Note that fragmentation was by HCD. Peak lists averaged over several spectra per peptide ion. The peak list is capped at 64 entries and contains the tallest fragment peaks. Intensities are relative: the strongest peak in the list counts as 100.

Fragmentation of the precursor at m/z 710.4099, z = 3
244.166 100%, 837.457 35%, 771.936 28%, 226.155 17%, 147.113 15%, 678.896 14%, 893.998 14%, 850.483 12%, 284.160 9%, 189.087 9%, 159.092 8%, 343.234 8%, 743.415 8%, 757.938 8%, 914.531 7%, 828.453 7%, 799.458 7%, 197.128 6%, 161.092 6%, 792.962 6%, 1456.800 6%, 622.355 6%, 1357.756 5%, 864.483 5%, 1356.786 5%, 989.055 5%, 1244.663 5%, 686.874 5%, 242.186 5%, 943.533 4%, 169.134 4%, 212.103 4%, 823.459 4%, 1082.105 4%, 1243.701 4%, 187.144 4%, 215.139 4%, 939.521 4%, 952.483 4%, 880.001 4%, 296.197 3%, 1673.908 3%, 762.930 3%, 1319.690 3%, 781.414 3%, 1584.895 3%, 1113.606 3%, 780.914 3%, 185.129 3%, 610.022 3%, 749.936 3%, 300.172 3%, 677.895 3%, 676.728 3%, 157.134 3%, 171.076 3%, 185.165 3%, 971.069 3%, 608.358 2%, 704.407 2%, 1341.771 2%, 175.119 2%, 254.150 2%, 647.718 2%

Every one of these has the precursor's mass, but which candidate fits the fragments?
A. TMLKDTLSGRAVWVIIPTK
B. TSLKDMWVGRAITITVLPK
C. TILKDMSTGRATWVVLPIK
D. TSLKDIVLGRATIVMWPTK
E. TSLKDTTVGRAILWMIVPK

Pick E, TSLKDTTVGRAILWMIVPK. Matched ions (b and y): 2 for A, 11 for B, 5 for C, 8 for D and 17 for E.

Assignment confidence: high, 99%
Fragment matches: {"y1": 147.113, "y2": 244.166, "y3": 343.234, "y14++": 792.962, "y15++": 850.483, "y16++": 914.531, "y16+++": 610.022, "y17++": 971.069, "y17+++": 647.718, "y18+++": 676.728, "b2": 189.087, "b12": 1243.701, "b12++": 622.355, "b13": 1356.786, "b13++": 678.896, "b14++": 771.936, "b15": 1673.908, "b15++": 837.457, "b16++": 893.998, "b17++": 943.533, "y2-H2O": 226.155, "b2-H2O": 171.076, "b3-H2O": 284.160, "b8-H2O": 828.453, "b14-H2O++": 762.930, "a2": 161.092, "parent-H2O+++": 704.407, "int(AI-CO)": 157.134, "int(VP-CO)": 169.134, "int(AI)": 185.129, "int(VP)": 197.128, "int(LK)": 242.186, "int(LW)": 300.172, "imm(W)": 159.092}